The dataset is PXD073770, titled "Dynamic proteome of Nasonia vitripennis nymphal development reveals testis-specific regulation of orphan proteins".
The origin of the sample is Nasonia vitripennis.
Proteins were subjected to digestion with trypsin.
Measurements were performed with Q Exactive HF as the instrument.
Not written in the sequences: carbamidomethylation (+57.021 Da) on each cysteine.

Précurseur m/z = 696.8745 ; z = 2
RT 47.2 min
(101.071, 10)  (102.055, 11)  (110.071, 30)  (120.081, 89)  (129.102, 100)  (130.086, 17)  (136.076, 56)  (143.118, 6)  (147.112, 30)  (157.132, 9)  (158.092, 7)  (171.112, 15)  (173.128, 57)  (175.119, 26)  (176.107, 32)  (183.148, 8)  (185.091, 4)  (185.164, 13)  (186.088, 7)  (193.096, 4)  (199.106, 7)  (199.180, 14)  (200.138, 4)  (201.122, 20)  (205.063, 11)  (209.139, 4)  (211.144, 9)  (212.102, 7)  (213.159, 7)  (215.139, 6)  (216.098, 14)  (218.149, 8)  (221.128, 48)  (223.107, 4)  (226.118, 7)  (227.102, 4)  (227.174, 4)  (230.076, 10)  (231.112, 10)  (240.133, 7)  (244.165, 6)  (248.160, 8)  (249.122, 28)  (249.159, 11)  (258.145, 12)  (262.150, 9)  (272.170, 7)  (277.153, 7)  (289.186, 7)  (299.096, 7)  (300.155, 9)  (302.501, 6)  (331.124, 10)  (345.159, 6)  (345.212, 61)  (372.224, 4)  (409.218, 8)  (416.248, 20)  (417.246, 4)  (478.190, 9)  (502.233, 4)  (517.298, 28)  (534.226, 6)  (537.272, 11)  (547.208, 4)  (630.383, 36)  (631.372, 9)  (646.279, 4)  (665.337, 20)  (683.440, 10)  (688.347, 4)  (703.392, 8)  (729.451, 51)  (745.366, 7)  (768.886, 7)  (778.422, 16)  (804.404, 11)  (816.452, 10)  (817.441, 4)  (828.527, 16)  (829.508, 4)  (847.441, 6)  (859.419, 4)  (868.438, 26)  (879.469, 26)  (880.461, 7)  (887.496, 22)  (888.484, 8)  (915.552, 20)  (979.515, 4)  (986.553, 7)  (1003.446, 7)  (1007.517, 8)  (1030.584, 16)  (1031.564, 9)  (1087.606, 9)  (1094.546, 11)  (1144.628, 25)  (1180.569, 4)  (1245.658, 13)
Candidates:
- FTNDSVVITAPTK, 99%
Modified residues: none
Error: +3.4 ppm
Bond coverage: 12 of 12
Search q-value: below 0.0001
Neutral mass: 1391.734 Da
Residues whose order the peaks leave open: none
Interpreted peaks: y(1)-H2O+ = 129.102, F immonium = 120.081, y(3)+ = 345.212, y(7)+ = 729.451, a(2)+ = 221.128, y(6)+ = 630.383, y(1)+ = 147.112, y(5)+ = 517.298, b(2)+ = 249.122, y(11)+ = 1144.628, y(4)+ = 416.248, y(9)+ = 915.552, y(1)-NH3+ = 130.086, y(10)+ = 1030.584, y(8)+ = 828.527, y(12)+ = 1245.658, int. TND = 331.124, b(2)-H2O+ = 231.112, b(4)+ = 478.190, y(2)+ = 248.160, b(3)-H2O+ = 345.159, precursor-NH3++ = 688.347, b(5)-H2O+ = 547.208, b(6)-H2O+ = 646.279, b(8)-NH3+ = 859.419
Probably co-isolated: LGESQTLQQFSR, 2+, precursor 697.36. Ions: b(2)+ = 171.112, y(1)+ = 175.119, y(2)+ = 262.150, b(3)+ = 300.155, y(3)+ = 409.218, y(5)+ = 665.337, y(6)+ = 778.422, y(7)+ = 879.469